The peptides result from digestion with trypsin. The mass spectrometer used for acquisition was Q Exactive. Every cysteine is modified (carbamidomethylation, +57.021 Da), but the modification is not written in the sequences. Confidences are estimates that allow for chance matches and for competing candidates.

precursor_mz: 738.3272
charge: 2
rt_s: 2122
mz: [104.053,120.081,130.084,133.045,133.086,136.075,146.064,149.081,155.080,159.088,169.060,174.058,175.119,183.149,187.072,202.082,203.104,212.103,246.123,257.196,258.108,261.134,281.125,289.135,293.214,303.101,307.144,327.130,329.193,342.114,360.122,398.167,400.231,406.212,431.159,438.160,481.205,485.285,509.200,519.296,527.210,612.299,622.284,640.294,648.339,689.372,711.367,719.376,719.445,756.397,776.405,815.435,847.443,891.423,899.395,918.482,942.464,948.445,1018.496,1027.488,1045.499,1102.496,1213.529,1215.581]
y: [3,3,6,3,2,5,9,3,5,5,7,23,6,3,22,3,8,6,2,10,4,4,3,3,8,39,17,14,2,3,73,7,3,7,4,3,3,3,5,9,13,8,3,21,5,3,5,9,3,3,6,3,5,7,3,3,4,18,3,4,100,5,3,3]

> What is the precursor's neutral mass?
Applying (m/z − 1.00728) × 2 yields 1474.640 Da.

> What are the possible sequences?
(ac)-MEGAPGGDAELVCK (prob. 0.99)

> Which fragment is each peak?
y2 = 307.14 | y3 = 406.21 | y4 = 519.30 | y5 = 648.34 | y6 = 719.38 | y8 = 891.42 | y9 = 948.45 | y10 = 1045.50 | b1 = 174.06 | b2 = 303.10 | b3 = 360.12 | b4 = 431.16 | y1-17 = 130.08 | y2-18 = 289.14 | y10-18 = 1027.49 | b3-18 = 342.11 | a1 = 146.06 | int. PG = 155.08 | int. EG-18 = 169.06 | int. EG = 187.07 | int. PGG = 212.10 | int. EGA = 258.11 | int. PGGD = 327.13 | int. PGGDA = 398.17 | int. PGGDAE = 527.21 | immonium M = 104.05 | immonium C(cam) = 133.05

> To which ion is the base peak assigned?
m/z: 1045.499 | Ion: y10 | Description: the last 10 residues (PGGDAELVCK), charge 1+

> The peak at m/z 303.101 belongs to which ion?
m/z: 303.101 | Ion: b2 | Description: the first 2 residues (ME), charge 1+

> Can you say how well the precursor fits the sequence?
We calculate m/z 738.3289, so the error is -2.3 ppm.

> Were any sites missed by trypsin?
Missed sites: 0.